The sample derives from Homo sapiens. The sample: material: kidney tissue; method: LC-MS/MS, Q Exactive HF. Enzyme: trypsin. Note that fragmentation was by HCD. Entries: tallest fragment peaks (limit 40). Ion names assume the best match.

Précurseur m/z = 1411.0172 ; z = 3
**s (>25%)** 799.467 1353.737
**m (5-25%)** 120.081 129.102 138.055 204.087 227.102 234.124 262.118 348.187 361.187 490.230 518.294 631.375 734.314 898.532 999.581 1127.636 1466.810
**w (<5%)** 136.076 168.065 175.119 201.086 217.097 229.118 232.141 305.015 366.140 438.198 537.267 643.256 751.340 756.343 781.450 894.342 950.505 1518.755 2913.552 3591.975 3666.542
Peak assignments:
- 120.081: Imm-F
- 129.102: y1-18
- 227.102: internal PE
- 229.118: internal VE
- 234.124: a2
- 262.118: b2
- 348.187: y3
- 361.187: b3
- 490.230: b4
- 518.294: y5
- 631.375: y6
- 734.314: b6-17
- 751.340: b6
- 781.450: y8-18
- 799.467: y8
- 894.342: b7-17
- 898.532: y9
- 999.581: y10
- 1127.636: y12
- 1353.737: y14
- 1466.810: y15
Likeliest peptide: NFVENFC[+57.0215]AITGQSLNHVLC[+57.0215]NQDSDLPEGATVPALGLSNK as its M+1 isotope - 0.85; alternatively anything else - 0.15
Molecular formula: C181H285N51O62S2; Monoisotopic mass: 4229.0158 Da; Bond coverage: 13 of 38; Measured neutral mass: 4230.030 Da (M+1 peak); Residues whose order the peaks leave open: N1-F2, N5-F6, C7-D24, P26-E27, G28-A29, P32-A33, G35-L36, S37-K39